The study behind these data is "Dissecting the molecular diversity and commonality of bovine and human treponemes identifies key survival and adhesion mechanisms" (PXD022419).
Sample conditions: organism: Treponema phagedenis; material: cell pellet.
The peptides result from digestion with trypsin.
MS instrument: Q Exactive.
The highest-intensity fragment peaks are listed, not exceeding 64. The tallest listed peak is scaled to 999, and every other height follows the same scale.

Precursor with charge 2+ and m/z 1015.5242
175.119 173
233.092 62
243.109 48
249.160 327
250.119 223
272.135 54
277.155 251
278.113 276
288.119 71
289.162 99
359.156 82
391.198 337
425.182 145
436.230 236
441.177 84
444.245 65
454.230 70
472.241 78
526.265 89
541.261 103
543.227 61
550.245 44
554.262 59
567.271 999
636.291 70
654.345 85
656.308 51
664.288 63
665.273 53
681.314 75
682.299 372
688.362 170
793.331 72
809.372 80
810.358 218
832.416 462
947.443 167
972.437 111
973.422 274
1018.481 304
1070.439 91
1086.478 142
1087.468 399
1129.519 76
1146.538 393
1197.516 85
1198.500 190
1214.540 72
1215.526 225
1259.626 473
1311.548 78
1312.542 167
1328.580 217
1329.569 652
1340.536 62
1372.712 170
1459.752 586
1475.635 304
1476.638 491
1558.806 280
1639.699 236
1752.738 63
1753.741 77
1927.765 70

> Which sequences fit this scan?
TGEALVSLLQADGSPSVTER 99%

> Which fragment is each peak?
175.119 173 y1
233.092 62 ?
243.109 48 ?
249.160 327 ?
250.119 223 ?
272.135 54 ?
277.155 251 ?
278.113 276 ?
288.119 71 b3
289.162 99 ?
359.156 82 b4
391.198 337 ?
425.182 145 ?
436.230 236 ?
441.177 84 ?
444.245 65 a5
454.230 70 b5-H2O
472.241 78 b5
526.265 89 ?
541.261 103 ?
543.227 61 ?
550.245 44 ?
554.262 59 ?
567.271 999 ?
636.291 70 ?
654.345 85 ?
656.308 51 ?
664.288 63 ?
665.273 53 ?
681.314 75 ?
682.299 372 ?
688.362 170 y6
793.331 72 ?
809.372 80 ?
810.358 218 ?
832.416 462 y8
947.443 167 y9
972.437 111 ?
973.422 274 ?
1018.481 304 y10
1070.439 91 ?
1086.478 142 ?
1087.468 399 ?
1129.519 76 y11-NH3
1146.538 393 y11
1197.516 85 ?
1198.500 190 ?
1214.540 72 ?
1215.526 225 ?
1259.626 473 y12
1311.548 78 ?
1312.542 167 ?
1328.580 217 ?
1329.569 652 ?
1340.536 62 ?
1372.712 170 y13
1459.752 586 y14
1475.635 304 ?
1476.638 491 ?
1558.806 280 y15
1639.699 236 ?
1752.738 63 ?
1753.741 77 ?
1927.765 70 ?
Probably mixed in: LYNYFNQNYQNMFNR (2+), giving b2 = 277.155; y2 = 289.162; b3 = 391.198; y3 = 436.230; b4 = 554.262; y4 = 567.271; y5 = 681.314; y6 = 809.372; y7 = 972.437; y8 = 1086.478; y9 = 1214.540; y10 = 1328.580